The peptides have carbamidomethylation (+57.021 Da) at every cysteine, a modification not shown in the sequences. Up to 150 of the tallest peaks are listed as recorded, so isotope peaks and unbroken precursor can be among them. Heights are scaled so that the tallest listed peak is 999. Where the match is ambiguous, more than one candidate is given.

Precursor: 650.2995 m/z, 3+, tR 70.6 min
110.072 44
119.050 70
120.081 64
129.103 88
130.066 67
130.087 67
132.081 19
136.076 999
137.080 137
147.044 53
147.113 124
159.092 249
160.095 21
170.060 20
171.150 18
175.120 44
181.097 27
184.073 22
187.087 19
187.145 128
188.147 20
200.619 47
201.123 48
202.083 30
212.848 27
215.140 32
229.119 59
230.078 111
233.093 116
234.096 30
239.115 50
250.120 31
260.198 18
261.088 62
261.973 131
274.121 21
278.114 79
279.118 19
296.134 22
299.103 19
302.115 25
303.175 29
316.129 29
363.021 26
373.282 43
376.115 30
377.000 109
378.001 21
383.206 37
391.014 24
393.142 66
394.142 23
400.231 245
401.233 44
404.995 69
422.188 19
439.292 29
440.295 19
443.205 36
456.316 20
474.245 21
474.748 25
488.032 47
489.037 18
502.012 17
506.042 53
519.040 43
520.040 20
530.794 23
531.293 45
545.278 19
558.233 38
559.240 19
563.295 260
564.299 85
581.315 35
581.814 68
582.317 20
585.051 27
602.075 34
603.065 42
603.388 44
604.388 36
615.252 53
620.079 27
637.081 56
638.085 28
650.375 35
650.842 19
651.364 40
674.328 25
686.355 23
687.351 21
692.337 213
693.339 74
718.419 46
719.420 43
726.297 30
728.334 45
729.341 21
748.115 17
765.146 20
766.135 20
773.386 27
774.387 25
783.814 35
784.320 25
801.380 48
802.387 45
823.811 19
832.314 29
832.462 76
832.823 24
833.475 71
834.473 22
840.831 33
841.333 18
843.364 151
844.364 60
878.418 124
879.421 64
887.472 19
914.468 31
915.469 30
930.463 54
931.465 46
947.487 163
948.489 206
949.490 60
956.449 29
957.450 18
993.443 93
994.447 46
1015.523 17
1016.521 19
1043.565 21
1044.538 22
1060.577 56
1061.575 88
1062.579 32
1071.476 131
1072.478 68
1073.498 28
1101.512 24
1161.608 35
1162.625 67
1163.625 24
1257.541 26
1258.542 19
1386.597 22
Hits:
  THGFDGLDLDWEYPGAR (prob. 0.99)
PTMs: none | Elemental formula: C88H121N23O28 | Calculated mass: 1947.8751 Da | Precursor mass error: +0.8 ppm | Bond coverage: 14 of 16 | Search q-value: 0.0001 | Source protein: Chitinase, acidic.3 isoform X1 (chia.3, A0AC58GPZ0) | Position in protein: 129-145 | Protein's organism: Danio rerio | Precursor neutral mass: 1947.877 Da
Ions assigned:
- immonium H, 110.072
- immonium F, 120.081
- immonium Y, 136.076
- immonium Y isotope, 137.080
- immonium W, 159.092
- immonium W isotope, 160.095
- y1, 175.120
- y4++, 200.619
- internal LD-CO, 201.123
- internal LD, 229.119
- b2, 239.115
- internal DW-CO, 274.121
- b3, 296.134
- internal DW, 302.115
- y3, 303.175
- internal WE, 316.129
- y4-NH3, 383.206
- y4, 400.231
- y4 isotope, 401.233
- b8++, 422.188
- b4, 443.205
- b5, 558.233
- b5 isotope, 559.240
- y5, 563.295
- y5 isotope, 564.299
- b6, 615.252
- y6-H2O, 674.328
- y6, 692.337
- y6 isotope, 693.339
- b7, 728.334
- b7 isotope, 729.341
- b8, 843.364
- b8 isotope, 844.364
- y7, 878.418
- y7 isotope, 879.421
- b9, 956.449
- b9 isotope, 957.450
- y8, 993.443
- y8 isotope, 994.447
- b10, 1071.476
- b10 isotope, 1072.478
- b12, 1386.597

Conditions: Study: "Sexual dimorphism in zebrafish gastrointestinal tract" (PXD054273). Sample source (organism): Danio rerio. The peptides come from proteins digested with trypsin. Instrument: Q Exactive HF (fragmentation by HCD).